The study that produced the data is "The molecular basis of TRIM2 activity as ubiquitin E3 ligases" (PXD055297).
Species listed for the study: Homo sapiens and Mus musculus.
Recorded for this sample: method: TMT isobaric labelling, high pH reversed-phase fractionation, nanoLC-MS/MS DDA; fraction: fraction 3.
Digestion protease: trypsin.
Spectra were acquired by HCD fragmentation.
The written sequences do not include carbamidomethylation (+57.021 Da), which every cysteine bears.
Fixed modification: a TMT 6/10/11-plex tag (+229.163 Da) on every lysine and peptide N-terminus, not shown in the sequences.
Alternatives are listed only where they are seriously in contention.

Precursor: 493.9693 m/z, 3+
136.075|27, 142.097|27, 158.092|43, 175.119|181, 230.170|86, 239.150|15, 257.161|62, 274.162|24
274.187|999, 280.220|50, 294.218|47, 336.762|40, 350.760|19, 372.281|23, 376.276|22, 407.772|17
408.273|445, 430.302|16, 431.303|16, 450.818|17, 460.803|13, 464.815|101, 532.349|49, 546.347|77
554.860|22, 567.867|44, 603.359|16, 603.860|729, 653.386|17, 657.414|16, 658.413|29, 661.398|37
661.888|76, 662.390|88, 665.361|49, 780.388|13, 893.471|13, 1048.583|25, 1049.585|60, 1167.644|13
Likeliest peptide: KIDLYDVR
Estimated confidence: 99%
Mods: only the fixed ones; Mass error: -0.1 ppm; Residues the ladder does not order: none
Annotated peaks:
274.187	y2
603.860	b6^2
408.273	b3^2
175.119	y1
464.815	b4^2
230.170	whole tag
546.347	b5^2
257.161	y2-17
665.361	y5
294.218	b1^2
158.092	y1-17
136.075	Y immonium
350.760	b2^2
780.388	y6
893.471	y7